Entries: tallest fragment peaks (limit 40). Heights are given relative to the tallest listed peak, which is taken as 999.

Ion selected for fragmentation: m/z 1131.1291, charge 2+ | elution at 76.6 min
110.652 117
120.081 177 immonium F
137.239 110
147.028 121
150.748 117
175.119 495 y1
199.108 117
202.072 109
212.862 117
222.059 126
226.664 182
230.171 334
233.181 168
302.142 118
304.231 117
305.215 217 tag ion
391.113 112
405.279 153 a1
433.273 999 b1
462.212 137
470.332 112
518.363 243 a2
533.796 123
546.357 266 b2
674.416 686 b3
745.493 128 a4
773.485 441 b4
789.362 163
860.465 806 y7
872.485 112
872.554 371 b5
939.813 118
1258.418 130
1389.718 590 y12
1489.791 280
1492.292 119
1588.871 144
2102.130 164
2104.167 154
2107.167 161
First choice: (tmtpro)-QLQVVPLFGDMQIELAR
Certainty: 0.90
Mods: a TMTpro tag on the N-terminus; Molecular formula: C96[13C]7H170N24[15N]2O28S; Error: -6.1 ppm; Bonds covered: 7 of 16; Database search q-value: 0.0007; Precursor neutral mass: 2260.244 Da

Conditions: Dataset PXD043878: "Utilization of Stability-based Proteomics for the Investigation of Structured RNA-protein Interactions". Sample origin: Homo sapiens. Sample details: strain: LNCaP; material: nuclear lysate. Protein digestion was performed with trypsin. The mass spectrometer used was Orbitrap Exploris 480, with HCD as the fragmentation method.